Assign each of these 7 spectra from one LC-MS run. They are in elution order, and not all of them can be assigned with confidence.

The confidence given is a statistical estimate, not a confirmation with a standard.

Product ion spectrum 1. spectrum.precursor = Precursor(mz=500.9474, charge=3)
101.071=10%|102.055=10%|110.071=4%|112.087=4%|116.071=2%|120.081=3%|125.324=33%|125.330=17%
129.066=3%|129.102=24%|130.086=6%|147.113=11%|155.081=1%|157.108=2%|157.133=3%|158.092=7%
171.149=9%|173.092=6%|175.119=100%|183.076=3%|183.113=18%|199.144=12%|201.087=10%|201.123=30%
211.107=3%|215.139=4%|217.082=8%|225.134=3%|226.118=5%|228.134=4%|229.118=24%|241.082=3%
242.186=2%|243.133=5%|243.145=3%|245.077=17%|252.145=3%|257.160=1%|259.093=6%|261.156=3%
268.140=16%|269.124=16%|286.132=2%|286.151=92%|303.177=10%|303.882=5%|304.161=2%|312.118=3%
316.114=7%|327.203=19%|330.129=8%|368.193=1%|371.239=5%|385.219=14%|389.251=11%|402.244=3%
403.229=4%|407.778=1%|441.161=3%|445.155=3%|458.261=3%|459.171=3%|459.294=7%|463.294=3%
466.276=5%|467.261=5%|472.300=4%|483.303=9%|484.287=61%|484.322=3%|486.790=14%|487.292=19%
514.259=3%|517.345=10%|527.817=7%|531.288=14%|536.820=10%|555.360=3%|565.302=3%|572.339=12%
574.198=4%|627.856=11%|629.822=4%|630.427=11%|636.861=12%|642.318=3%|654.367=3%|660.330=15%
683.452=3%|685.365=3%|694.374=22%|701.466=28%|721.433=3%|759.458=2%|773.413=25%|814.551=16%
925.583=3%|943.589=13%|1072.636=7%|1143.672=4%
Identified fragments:
y1+ 147.113
y4+ 389.251
y5+ 517.345
y6+ 630.427
y7+ 701.466
y8+ 814.551
y8++ 407.778
y9+ 943.589
y9++ 472.300
y10+ 1072.636
y10++ 536.820
y11+ 1143.672
y11++ 572.339
y12++ 636.861
y13++ 694.374
b2+ 229.118
y1-H2O+ 129.102
y1-NH3+ 130.086
y4-H2O+ 371.239
y10-H2O++ 527.817
y12-H2O++ 627.856
y13-H2O++ 685.365
b2-H2O+ 211.107
a2+ 201.123
internal KGG 243.145
internal EAE-H2O 312.118
internal DEA 316.114
internal EAE 330.129
internal DEAE 445.155
internal EAEQ[Deamidated] 459.171
E immonium 102.055
Assignment: LDEAEQ[Deamidated]LALKGGKK (0.50); LDEAEQ[Deamidated]IALKGGKK (0.50)

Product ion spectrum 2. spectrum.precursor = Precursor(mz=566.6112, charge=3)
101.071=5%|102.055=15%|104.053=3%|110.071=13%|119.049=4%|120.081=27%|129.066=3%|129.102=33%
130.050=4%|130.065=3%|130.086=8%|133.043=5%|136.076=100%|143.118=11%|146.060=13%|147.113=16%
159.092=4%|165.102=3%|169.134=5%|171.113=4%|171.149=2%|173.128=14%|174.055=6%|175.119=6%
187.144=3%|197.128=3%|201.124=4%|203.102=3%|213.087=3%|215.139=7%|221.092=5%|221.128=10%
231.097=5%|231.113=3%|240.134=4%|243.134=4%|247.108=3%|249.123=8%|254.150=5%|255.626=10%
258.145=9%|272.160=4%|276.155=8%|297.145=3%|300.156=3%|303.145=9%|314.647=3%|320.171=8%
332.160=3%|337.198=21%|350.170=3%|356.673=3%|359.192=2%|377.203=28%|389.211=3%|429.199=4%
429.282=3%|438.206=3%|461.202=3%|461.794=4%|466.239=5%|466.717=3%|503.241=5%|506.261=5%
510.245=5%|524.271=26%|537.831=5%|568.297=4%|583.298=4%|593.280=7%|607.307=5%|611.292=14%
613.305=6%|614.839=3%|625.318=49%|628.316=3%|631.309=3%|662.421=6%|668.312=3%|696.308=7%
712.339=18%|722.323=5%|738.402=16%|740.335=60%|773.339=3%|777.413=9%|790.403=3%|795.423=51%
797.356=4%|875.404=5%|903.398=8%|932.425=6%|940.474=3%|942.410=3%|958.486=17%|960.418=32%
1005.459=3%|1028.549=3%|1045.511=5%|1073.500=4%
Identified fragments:
y1+ 147.113
y2+ 276.155
y3+ 377.203
y4+ 524.271
y5+ 625.318
y6+ 738.402
y7+ 795.423
y8+ 958.486
b2+ 320.171
b3+ 510.245
b3++ 255.626
b4+ 611.292
b5+ 740.335
b6+ 903.398
b7+ 960.418
b8+ 1073.500
y1-H2O+ 129.102
y1-NH3+ 130.086
y2-H2O+ 258.145
y3-H2O+ 359.192
y4-H2O+ 506.261
y5-H2O+ 607.307
y7-H2O+ 777.413
y7-H2O++ 389.211
y8-H2O+ 940.474
b2-NH3+ 303.145
b4-H2O+ 593.280
b4-H2O++ 297.145
b5-H2O+ 722.323
b7-H2O+ 942.410
a4+ 583.298
a5+ 712.339
a6+ 875.404
a7+ 932.425
a8+ 1045.511
internal GL-CO 143.118
internal GL 171.113
internal LT-CO 187.144
internal LT-H2O 197.128
internal TE-CO 203.102
internal TE-H2O 213.087
internal LT 215.139
internal YG 221.092
internal TF-CO 221.128
internal TE 231.097
internal TF-H2O 231.113
internal TF 249.123
internal GLT-H2O 254.150
internal GLT 272.160
internal TFT-H2O 332.160
internal TFT 350.170
E immonium 102.055
F immonium 120.081
Y immonium 136.076
W immonium 159.092
Assignment: YRW[Trp->Kynurenin]TEYGLTFTEK (0.90)
From protein: Non-selective voltage-gated ion channel VDAC1 (VDAC1, P21796); Residues: 62-74; Residues whose order the peaks leave open: Y1-R2

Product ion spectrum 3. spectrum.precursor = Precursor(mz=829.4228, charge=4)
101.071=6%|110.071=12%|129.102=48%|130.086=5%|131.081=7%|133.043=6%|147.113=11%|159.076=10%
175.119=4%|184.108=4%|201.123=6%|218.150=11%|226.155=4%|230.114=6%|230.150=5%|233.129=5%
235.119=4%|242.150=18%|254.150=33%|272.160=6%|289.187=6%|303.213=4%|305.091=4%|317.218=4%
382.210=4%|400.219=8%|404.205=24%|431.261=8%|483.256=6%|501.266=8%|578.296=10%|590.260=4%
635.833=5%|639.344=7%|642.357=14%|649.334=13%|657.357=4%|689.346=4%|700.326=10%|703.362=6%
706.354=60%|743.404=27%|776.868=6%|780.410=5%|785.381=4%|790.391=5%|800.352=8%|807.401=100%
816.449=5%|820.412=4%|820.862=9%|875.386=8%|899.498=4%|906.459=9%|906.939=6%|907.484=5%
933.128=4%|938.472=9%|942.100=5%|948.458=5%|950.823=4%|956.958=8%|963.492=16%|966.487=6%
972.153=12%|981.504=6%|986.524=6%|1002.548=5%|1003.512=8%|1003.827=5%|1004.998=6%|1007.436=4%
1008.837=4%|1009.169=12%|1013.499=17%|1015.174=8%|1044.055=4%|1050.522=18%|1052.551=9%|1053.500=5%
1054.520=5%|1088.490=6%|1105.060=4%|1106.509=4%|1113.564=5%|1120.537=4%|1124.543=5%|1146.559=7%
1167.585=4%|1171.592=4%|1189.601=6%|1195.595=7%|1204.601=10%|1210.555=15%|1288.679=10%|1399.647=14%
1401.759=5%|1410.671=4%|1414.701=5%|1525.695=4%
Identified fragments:
y1+ 147.113
y2+ 218.150
y3+ 317.218
y4+ 431.261
y5+ 578.296
y6+ 649.334
y7+ 706.354
y8+ 807.401
y8++ 404.205
y10+ 963.492
y11+ 1050.522
y12+ 1210.555
y14+ 1410.671
y15+ 1525.695
y19++ 956.958
y20++ 1013.499
y22++ 1113.564
y28+++ 938.472
y29+++ 972.153
b2+ 159.076
b3+ 272.160
b4+ 400.219
b5+ 501.266
b7+ 657.357
b12+ 1189.601
b13+ 1288.679
b14+ 1401.759
b16++ 780.410
b21++ 1052.551
b24++ 1204.601
y1-H2O+ 129.102
y1-NH3+ 130.086
y2-NH3+ 201.123
y7-CH4SO+ 642.357
y8-CH4SO+ 743.404
y10-CH4SO+ 899.498
y11-CH4SO+ 986.524
y12-CH4SO+ 1146.559
y20-CH4SO++ 981.504
y21-NH3++ 1054.520
b3-H2O+ 254.150
b4-H2O+ 382.210
b5-H2O+ 483.256
b7-H2O+ 639.344
b12-H2O+ 1171.592
b13-H2O++ 635.833
b21-NH3++ 1044.055
b23-NH3++ 1167.585
b24-H2O++ 1195.595
a2+ 131.081
internal QT 230.114
internal KT 230.150
internal IQ 242.150
internal C[Carbamidomethyl]SG 305.091
Q immonium 101.071
C(cam) immonium 133.043
Assignment: GTIQTGVDTSKTVLTGTKDTVC[Carbamidomethyl]SGVTGAM[Oxidation]NVAK as its M+1 isotope (0.99)
From protein: Perilipin-4 (PLIN4, Q96Q06); Residues whose order the peaks leave open: G1-T2, G6-V7, D8-K11, T15-G16, T17-K18, T20-V21

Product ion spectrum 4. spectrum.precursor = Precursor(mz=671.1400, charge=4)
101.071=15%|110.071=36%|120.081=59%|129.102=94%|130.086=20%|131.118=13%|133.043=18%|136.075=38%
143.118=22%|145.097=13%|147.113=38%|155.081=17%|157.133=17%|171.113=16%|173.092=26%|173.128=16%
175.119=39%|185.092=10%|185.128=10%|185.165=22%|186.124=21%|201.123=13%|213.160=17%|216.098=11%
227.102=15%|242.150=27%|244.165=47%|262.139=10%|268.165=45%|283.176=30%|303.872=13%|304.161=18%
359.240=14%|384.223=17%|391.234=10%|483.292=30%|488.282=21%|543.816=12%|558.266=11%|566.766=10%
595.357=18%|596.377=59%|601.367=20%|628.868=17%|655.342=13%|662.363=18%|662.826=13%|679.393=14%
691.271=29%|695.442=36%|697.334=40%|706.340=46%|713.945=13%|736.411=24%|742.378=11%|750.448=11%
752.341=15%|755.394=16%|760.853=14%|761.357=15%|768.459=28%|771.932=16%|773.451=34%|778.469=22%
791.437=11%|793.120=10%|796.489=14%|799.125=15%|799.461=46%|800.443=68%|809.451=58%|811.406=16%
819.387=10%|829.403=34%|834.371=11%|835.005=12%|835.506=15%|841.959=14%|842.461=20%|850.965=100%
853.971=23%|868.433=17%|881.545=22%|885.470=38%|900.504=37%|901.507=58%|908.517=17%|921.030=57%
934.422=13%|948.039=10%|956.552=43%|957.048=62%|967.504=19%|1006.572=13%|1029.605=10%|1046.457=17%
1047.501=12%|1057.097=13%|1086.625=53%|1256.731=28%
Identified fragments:
y1+ 175.119
y3+ 359.240
y4+ 488.282
y5+ 601.367
y7+ 773.451
y8+ 901.507
y9+ 1029.605
y10+ 1086.625
y10++ 543.816
y12+ 1256.731
y12++ 628.868
y13++ 679.393
y14++ 736.411
y15++ 771.932
y16++ 800.443
y17++ 850.965
y18++ 900.504
y19++ 957.048
y20++ 1006.572
y21++ 1057.097
y24+++ 799.125
b2+ 173.092
b8+ 768.459
b9+ 881.545
y16-H2O++ 791.437
y17-H2O++ 841.959
y17-NH3++ 842.461
y19-H2O++ 948.039
b2-H2O+ 155.081
b3-H2O+ 268.165
b8-H2O+ 750.448
a2+ 145.097
internal PGK 283.176
internal PGKT 384.223
internal PGKTV 483.292
internal PGKTVI 596.377
Q immonium 101.071
y24+++ isotope 799.461
Assignment: ATIPGKTVIVTGANTGIGKQTALELAR as its M+1 isotope (0.99)
From protein: Retinol dehydrogenase 13 (RDH13, Q8NBN7); Residues: 34-60; Residues whose order the peaks leave open: A1-T2, P4-K6, G16-I17, T21-A22, L25-A26

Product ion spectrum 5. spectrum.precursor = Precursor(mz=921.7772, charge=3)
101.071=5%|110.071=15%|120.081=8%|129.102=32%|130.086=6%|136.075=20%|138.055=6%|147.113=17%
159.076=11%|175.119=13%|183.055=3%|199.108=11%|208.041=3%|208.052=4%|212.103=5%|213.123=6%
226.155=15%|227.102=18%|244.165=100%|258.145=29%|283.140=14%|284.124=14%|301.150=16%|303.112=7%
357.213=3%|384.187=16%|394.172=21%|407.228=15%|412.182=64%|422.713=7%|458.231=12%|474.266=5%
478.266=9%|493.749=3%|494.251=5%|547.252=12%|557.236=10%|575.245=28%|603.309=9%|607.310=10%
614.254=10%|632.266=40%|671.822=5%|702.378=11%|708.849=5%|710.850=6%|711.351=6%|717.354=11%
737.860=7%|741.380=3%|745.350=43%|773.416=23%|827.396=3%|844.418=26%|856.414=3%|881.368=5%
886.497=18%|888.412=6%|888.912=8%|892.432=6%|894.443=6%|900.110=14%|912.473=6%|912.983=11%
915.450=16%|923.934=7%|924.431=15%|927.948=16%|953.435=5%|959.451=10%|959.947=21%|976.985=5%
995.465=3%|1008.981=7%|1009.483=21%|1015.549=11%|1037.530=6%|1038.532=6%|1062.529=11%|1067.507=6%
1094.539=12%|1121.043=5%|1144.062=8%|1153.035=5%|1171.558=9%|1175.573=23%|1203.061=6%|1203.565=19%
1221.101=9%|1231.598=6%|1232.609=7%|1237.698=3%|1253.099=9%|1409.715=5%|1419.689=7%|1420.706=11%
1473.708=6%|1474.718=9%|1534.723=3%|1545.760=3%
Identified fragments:
y1+ 175.119
y4+ 474.266
y5+ 603.309
y6+ 702.378
y7+ 773.416
y8+ 886.497
y9+ 1015.549
y10+ 1175.573
y12+ 1419.689
y13+ 1534.723
y16++ 953.435
y20++ 1153.035
y21++ 1203.565
y22++ 1253.099
b2+ 159.076
b3+ 258.145
b4+ 357.213
b18++ 995.465
y21-CH4SO++ 1171.558
precursor-CH4SO+++ 900.110
precursor-H2O+++ 915.450
H immonium 110.071
F immonium 120.081
Assignment: TGVVTDGVKHSM[Oxidation]N[Deamidated]PFC[Carbamidomethyl]EIAVEEAVR as its M+1 isotope (0.90)
From protein: Electron transfer flavoprotein subunit beta (ETFB, P38117); Residues: 27-51; Residues whose order the peaks leave open: T1-G2, D6-K9, H10-M12, P14-F15, E22-V24

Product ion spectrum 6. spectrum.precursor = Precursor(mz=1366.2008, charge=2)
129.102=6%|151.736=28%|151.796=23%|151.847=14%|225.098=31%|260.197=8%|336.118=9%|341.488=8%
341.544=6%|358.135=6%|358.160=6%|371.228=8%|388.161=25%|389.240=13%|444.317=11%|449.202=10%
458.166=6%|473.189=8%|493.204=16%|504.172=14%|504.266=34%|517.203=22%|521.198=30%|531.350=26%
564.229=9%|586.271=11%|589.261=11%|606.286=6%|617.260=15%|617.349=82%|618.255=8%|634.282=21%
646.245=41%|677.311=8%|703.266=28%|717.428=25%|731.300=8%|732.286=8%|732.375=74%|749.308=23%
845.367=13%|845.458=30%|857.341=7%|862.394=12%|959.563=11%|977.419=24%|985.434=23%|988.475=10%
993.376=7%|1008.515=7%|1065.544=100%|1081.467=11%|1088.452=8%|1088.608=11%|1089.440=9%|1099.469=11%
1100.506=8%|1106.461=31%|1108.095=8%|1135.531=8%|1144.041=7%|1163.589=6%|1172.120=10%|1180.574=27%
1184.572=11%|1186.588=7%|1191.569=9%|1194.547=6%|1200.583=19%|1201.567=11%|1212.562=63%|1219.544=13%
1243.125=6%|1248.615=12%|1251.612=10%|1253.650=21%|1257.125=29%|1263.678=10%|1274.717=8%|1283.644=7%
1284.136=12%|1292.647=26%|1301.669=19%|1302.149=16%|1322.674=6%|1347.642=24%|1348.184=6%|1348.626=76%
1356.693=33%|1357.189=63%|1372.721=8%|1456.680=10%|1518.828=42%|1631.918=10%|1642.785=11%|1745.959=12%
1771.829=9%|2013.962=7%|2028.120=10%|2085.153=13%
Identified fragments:
y4+ 444.317
y5+ 531.350
y6+ 717.428
y8+ 959.563
y9+ 1088.608
y11+ 1274.717
y13+ 1518.828
y14+ 1631.918
y15+ 1745.959
y18+ 2028.120
y19+ 2085.153
y21++ 1172.120
y22++ 1253.650
b2+ 225.098
b3+ 388.161
b4+ 517.203
b5+ 646.245
b6+ 703.266
b8+ 857.341
b9+ 985.434
b10+ 1099.469
b11+ 1212.562
b13+ 1456.680
b15+ 1642.785
b16+ 1771.829
b18+ 2013.962
b20++ 1144.041
b21++ 1200.583
b22++ 1257.125
b23++ 1292.647
y1-H2O+ 129.102
b10-H2O+ 1081.467
b11-H2O+ 1194.547
b20-NH3++ 1135.531
b21-H2O++ 1191.569
b22-NH3++ 1248.615
b23-H2O++ 1283.644
b23-NH3++ 1284.136
a11+ 1184.572
precursor-H2O++ 1356.693
precursor-NH3++ 1357.189
Assignment: SHYEEGPGKNLPFSVENKWSLLAK as its M+1 isotope (0.99)
From protein: Cytochrome c oxidase subunit 7C, mitochondrial (COX7C, P15954); Residues: 17-40; Residues whose order the peaks leave open: S1-H2, P7-G8, P12-F13, S14-V15, N17-K18

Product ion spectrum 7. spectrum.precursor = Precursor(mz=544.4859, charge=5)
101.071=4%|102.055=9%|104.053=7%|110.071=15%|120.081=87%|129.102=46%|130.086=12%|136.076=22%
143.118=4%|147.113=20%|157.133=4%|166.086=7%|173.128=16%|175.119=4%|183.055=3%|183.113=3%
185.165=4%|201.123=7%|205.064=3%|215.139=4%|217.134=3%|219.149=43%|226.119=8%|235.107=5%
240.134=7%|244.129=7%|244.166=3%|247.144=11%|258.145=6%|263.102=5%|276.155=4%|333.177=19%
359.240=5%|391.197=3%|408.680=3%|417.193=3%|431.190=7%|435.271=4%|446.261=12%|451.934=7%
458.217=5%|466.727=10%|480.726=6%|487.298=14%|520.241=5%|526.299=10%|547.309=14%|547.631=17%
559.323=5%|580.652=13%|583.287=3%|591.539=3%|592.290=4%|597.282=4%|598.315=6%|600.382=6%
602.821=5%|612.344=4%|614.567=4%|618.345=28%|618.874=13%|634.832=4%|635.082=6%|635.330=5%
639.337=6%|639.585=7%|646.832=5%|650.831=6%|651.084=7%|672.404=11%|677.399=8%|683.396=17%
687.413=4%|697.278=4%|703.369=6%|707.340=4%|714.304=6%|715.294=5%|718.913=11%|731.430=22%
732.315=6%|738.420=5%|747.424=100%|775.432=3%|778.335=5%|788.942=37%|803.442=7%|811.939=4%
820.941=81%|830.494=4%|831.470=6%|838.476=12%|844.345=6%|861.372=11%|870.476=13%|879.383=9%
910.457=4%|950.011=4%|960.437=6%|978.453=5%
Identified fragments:
y1+ 147.113
y2+ 276.155
y3+ 333.177
y4+ 446.261
y5+ 547.309
y6+ 618.345
y7+ 731.430
y8+ 830.494
y11++ 618.874
y12++ 683.396
y13++ 718.913
y14++ 747.424
y15++ 820.941
y15+++ 547.631
y16++ 870.476
y16+++ 580.652
b2+ 247.144
b9+ 978.453
y1-H2O+ 129.102
y1-NH3+ 130.086
y2-H2O+ 258.145
y14-H2O++ 738.420
y15-CH4SO++ 788.942
y15-H2O++ 811.939
y16-CH4SO++ 838.476
b9-H2O+ 960.437
b9-H2O++ 480.726
a2+ 219.149
internal TV-CO 173.128
internal TV-H2O 183.113
internal TV 201.123
internal M[Oxidation]G 205.064
internal TL 215.139
internal FD-CO 235.107
internal DK 244.129
internal FD 263.102
internal FDK 391.197
internal FDKE 520.241
E immonium 102.055
M immonium 104.053
H immonium 110.071
F immonium 120.081
Assignment: VFDKESNGTVM[Oxidation]GAELRHVLATLGEK as its M+1 isotope (0.99)
From protein: Myosin light chain 4 (MYL4, P12829); Residues: 141-165; Residues whose order the peaks leave open: V1-F2, D3-T9, L15-H17

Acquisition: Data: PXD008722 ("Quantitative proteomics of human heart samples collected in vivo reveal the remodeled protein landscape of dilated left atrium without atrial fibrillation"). Sample origin: Homo sapiens. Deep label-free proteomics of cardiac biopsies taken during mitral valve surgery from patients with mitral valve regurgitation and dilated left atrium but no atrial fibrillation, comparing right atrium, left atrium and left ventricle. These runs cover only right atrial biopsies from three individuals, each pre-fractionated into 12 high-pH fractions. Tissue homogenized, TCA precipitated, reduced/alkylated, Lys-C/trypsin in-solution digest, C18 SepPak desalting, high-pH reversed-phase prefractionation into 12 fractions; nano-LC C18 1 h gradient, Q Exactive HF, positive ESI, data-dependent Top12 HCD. Conditions of this sample: material: right atrium biopsy; clinical group: mitral valve regurgitation; fraction: 5. Proteolytic enzyme: trypsin. These are HCD spectra.